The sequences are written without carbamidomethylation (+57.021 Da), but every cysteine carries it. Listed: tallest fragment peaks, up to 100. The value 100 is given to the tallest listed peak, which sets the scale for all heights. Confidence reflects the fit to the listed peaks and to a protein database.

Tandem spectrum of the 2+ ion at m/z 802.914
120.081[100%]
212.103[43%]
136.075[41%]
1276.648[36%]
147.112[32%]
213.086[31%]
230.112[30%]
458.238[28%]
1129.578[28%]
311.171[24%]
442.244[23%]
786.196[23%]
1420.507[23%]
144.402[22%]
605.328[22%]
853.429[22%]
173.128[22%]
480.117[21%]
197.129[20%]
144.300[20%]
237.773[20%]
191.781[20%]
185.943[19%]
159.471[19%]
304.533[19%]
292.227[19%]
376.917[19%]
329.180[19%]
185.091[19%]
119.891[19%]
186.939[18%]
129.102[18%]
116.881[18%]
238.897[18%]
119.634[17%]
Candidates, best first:
* QTVFYLDDYLTVK (90%)
Formula: C76H113N15O23 | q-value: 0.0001 | Taxon: Sparus aurata | Neutral mass: 1603.813 Da
Annotated peaks: 147.112 (y1) | 853.429 (y7) | 1129.578 (y9) | 1276.648 (y10) | 230.112 (b2) | 329.180 (b3) | 129.102 (y1-H2O) | 212.103 (b2-H2O) | 213.086 (b2-NH3) | 311.171 (b3-H2O) | 458.238 (b4-H2O) | 120.081 (imm(F)) | 136.075 (imm(Y))

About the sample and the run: Organism of origin: Sparus aurata. Recorded for this sample: material: liver; trial: overcrowding; time: 54 days. Protease used: trypsin. The spectra were recorded on Q Exactive.